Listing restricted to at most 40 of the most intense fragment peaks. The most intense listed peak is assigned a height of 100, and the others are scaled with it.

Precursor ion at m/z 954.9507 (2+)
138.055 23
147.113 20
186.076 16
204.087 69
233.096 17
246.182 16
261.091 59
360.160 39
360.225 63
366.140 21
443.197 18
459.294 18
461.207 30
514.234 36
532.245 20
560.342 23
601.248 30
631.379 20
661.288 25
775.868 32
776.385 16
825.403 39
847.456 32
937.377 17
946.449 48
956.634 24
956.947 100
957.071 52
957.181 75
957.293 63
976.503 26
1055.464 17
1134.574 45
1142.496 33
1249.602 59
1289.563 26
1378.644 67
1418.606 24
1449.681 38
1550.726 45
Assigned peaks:
ion	m/z
y_1+ +K	147.113
y_2+ +V	246.182
y_3+ +N	360.225
y_4+ +V	459.294
y_5+ +T	560.342
y_6+ +A	631.379
y_8+ +SE	847.456
y_9+ +E	976.503
y_11+ +GT	1134.574
y_12+ +D	1249.602
y_13+ +E	1378.644
y_14+ +A	1449.681
y_15+ +T	1550.726
y_15++	775.868
y_16++ +V	825.403
parent-NH3++	946.449
Top candidate: C(cam)VVTAEDGTESEATVNVK (confident)
Chemical formula: C77H129N21O33S
Mass error: +4.5 ppm
Matched intensity: 41%
Bonds covered: 14 of 17
Measured neutral mass: 1907.887 Da

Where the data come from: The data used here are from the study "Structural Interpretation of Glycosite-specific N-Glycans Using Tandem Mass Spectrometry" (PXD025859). Recorded for this sample: organism: Mus musculus; material: brain; treatment: sialidase. Proteins were digested with trypsin. Instrument and fragmentation method: Orbitrap Fusion Lumos, HCD.